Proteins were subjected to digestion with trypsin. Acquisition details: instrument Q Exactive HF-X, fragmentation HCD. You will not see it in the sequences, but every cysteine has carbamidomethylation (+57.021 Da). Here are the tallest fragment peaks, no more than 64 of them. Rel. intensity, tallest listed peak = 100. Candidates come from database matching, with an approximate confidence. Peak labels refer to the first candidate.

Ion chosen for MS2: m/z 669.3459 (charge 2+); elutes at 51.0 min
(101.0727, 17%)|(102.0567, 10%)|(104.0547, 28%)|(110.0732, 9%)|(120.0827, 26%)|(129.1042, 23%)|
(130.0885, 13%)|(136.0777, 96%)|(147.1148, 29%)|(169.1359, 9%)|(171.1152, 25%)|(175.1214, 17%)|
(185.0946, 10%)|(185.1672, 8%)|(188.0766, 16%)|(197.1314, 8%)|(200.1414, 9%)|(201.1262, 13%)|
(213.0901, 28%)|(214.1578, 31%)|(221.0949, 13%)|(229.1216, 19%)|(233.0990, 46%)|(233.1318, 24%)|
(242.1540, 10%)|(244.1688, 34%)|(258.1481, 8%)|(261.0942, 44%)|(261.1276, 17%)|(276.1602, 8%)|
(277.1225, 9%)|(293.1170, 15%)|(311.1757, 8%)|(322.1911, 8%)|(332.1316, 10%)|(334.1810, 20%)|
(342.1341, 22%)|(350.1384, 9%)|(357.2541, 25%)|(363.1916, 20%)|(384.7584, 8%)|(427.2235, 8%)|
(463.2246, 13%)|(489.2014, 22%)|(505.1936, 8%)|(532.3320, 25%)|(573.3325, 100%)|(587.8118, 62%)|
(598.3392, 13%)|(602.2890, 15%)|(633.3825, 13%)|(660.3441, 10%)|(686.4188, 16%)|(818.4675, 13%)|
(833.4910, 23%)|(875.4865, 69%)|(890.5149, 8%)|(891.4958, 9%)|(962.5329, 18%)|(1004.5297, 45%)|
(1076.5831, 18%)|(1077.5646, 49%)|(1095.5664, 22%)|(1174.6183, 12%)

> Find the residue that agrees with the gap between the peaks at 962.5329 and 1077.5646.
They sit 115.0317 apart, and that matches aspartate (D) (residue mass 115.0269).

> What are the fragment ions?
147.1148 y1
276.1602 y2
363.1916 y3
573.3325 y5
686.4188 y6
833.4910 y7
962.5329 y8
1077.5646 y9
1174.6183 y10
587.8118 y10^2
261.1276 b2
129.1042 y1-H2O
130.0885 y1-NH3
258.1481 y2-H2O
233.1318 a2
660.3441 precursor-H2O^2
342.1341 int(PDE)
427.2235 int(PLSE)
489.2014 int(PDEF)
602.2890 int(PDEFI)
102.0567 imm. E
120.0827 imm. F
136.0777 imm. Y

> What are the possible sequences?
1) YPDEFIPLSEK | confident, 99%

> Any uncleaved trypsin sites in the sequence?
No missed sites.

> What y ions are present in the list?
y1, y2, y3, y5, y6, y7, y8, y9 and y10.

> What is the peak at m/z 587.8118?
m/z 587.8118: y10^2, the last 10 residues (PDEFIPLSEK), charge 2+.

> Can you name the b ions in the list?
b2.